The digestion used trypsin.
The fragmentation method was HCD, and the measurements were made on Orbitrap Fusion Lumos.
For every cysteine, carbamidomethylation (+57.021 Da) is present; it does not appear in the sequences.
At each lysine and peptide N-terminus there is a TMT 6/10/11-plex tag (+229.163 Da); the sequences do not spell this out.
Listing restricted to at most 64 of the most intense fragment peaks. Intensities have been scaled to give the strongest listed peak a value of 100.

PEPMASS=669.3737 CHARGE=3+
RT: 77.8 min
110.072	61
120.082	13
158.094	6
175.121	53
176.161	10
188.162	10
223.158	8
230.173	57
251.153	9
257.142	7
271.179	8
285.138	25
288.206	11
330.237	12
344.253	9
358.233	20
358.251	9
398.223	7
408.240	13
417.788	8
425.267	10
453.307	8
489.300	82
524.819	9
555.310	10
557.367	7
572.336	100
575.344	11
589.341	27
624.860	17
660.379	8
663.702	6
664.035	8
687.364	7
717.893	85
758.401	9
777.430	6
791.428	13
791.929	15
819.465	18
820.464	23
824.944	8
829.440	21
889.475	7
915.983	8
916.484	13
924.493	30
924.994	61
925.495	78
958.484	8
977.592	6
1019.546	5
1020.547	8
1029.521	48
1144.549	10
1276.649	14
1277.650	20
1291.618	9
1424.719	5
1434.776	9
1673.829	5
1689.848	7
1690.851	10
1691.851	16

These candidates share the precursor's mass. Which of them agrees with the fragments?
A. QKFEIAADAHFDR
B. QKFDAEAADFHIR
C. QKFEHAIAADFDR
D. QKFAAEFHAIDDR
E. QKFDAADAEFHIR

B; QKFDAEAADFHIR. b and y ions matched: 7 for A, 23 for B, 7 for C, 7 for D and 18 for E.

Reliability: very strong, 99%
Annotated peaks: {"110.07": "immonium H", "120.08": "immonium F", "158.09": "y1-NH3", "175.12": "y1", "223.16": "int. HI-CO", "230.17": "whole tag", "251.15": "int. HI", "257.14": "int. FH-CO", "271.18": "y2-NH3", "285.14": "int. FH", "288.21": "y2", "330.24": "a1", "358.23": "b1", "358.25": "b2(2+)", "398.22": "int. FHI", "408.24": "y3-NH3", "425.27": "y3", "489.30": "b4(2+)", "524.82": "b5(2+)", "555.31": "y4-NH3", "572.34": "y4", "589.34": "b6(2+)", "624.86": "b7(2+)", "660.38": "b8(2+)", "663.70": "parent-NH3(3+)", "664.04": "parent-NH3(3+)+i", "687.36": "y5", "717.89": "b9(2+)", "758.40": "y6", "791.43": "b10(2+)", "791.93": "b10(2+)+i", "824.94": "y12(2+)", "829.44": "y7", "958.48": "y8", "977.59": "b4", "1029.52": "y9", "1144.55": "y10", "1291.62": "y11", "1434.78": "b9"}